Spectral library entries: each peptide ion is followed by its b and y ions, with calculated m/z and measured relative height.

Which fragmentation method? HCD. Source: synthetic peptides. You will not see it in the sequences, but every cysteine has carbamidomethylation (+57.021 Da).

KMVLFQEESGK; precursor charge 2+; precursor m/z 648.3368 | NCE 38
  (147.113 297) (y1)
  (204.134 472) (y2)
  (260.143 271) (b2)
  (291.166 1000) (y3)
  (359.211 342) (b3)
  (420.209 562) (y4)
  (472.295 211) (b4)
  (549.251 683) (y5)
  (584.289 12) (y10^2)
  (619.364 102) (b5)
  (677.310 402) (y6)
  (747.422 43) (b6)
  (824.378 990) (y7)
  (876.465 43) (b7)
  (937.463 689) (y8)
  (1036.531 564) (y9)
  (1149.561 18) (b10)
  (1167.571 282) (y10)

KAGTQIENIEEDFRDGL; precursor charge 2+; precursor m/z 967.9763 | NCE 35
  (132.102 7) (y1)
  (189.123 13) (y2)
  (200.139 60) (b2)
  (257.161 59) (b3)
  (358.208 41) (b4)
  (460.251 71) (y4)
  (486.267 87) (b5)
  (599.351 107) (b6)
  (607.320 1000) (y5)
  (722.347 144) (y6)
  (728.394 84) (b7)
  (816.405 13) (b14^2)
  (842.437 59) (b8)
  (851.389 150) (y7)
  (873.918 45) (b15^2)
  (902.429 22) (b16^2)
  (903.929 10) (y16^2)
  (955.521 47) (b9)
  (980.432 303) (y8)
  (1084.563 18) (b10)
  (1093.516 140) (y9)
  (1207.559 202) (y10)
  (1213.606 13) (b11)
  (1328.633 46) (b12)
  (1336.602 258) (y11)
  (1449.686 94) (y12)
  (1577.744 12) (y13)

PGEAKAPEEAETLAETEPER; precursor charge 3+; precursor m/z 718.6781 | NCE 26
  (155.081 17) (b2)
  (175.119 43) (y1)
  (284.124 77) (b3)
  (326.177 10) (b7^2)
  (355.161 88) (b4)
  (401.214 257) (y3)
  (455.219 65) (b9^2)
  (472.738 29) (y8^2)
  (483.256 67) (b5)
  (490.738 135) (b10^2)
  (523.262 39) (y9^2)
  (530.257 156) (y4)
  (554.293 166) (b6)
  (555.259 251) (b11^2)
  (605.783 550) (b12^2)
  (631.305 445) (y5)
  (662.325 228) (b13^2)
  (697.844 158) (b14^2)
  (752.344 30) (y13^2)
  (760.347 648) (y6)
  (762.365 133) (b15^2)
  (780.389 46) (b8)
  (800.870 28) (y14^2)
  (812.889 52) (b16^2)
  (831.384 1000) (y7)
  (877.410 30) (b17^2)
  (900.437 11) (y16^2)
  (909.431 88) (b9)
  (935.955 13) (y17^2)
  (944.468 263) (y8)
  (980.468 82) (b10)
  (1028.987 38) (y19^2)
  (1045.516 172) (y9)
  (1109.511 101) (b11)
  (1174.559 61) (y10)
  (1210.559 82) (b12)
  (1245.596 14) (y11)
  (1323.643 34) (b13)

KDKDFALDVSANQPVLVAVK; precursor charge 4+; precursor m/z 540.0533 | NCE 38
  (147.113 629) (y1)
  (159.113 65) (y3^2)
  (244.129 55) (b2)
  (246.181 301) (y2)
  (317.218 458) (y3)
  (353.182 64) (b6^2)
  (363.250 302) (y7^2)
  (409.724 55) (b7^2)
  (416.287 364) (y4)
  (467.237 412) (b8^2)
  (516.772 261) (b9^2)
  (529.371 738) (y5)
  (560.288 345) (b10^2)
  (595.806 190) (b11^2)
  (628.439 296) (y6)
  (634.320 101) (b5)
  (652.828 151) (b12^2)
  (705.357 171) (b6)
  (716.857 54) (b13^2)
  (725.492 1000) (y7)
  (818.441 262) (b7)
  (933.468 344) (b8)
  (1032.536 206) (b9)
  (1119.568 56) (b10)

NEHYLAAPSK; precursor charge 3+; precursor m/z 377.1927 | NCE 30
  (147.113 324) (y1)
  (166.102 219) (y3^2)
  (201.621 26) (y4^2)
  (234.145 330) (y2)
  (244.093 11) (b2)
  (331.198 1000) (y3)
  (381.152 208) (b3)
  (402.235 276) (y4)
  (443.743 16) (y8^2)
  (473.272 205) (y5)
  (544.215 124) (b4)
  (586.356 67) (y6)
  (657.299 78) (b5)
  (728.336 53) (b6)
  (749.419 59) (y7)

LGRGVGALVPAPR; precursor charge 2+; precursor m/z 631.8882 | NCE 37
  (171.113 157) (b2)
  (175.119 642) (y1)
  (272.172 349) (y2)
  (327.214 361) (b3)
  (343.209 73) (y3)
  (362.727 84) (b8^2)
  (384.235 44) (b4)
  (412.261 41) (b9^2)
  (440.262 943) (y4)
  (539.330 315) (y5)
  (540.325 108) (b6)
  (546.835 76) (y11^2)
  (575.346 169) (y12^2)
  (611.362 265) (b7)
  (652.414 228) (y6)
  (723.451 200) (y7)
  (724.446 783) (b8)
  (780.473 1000) (y8)
  (823.515 971) (b9)
  (879.541 219) (y9)
  (920.568 45) (b10)
  (936.562 871) (y10)
  (991.605 447) (b11)
  (1088.657 81) (b12)

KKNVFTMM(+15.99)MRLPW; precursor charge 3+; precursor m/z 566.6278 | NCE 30
  (129.102 463) (b2^2)
  (186.124 76) (b3^2)
  (205.097 922) (y1)
  (257.197 73) (b2)
  (302.150 1000) (y2)
  (309.192 44) (b5^2)
  (359.716 39) (b6^2)
  (371.240 33) (b3)
  (415.234 84) (y3)
  (425.209 84) (y6^2)
  (470.309 104) (b4)
  (490.729 101) (y7^2)
  (571.335 235) (y4)
  (617.377 98) (b5)
  (642.325 407) (b10^2)
  (698.867 692) (b11^2)
  (702.376 595) (y5)
  (718.425 141) (b6)
  (747.393 123) (b12^2)
  (849.411 619) (y6)
  (980.451 164) (y7)
  (1081.499 104) (y8)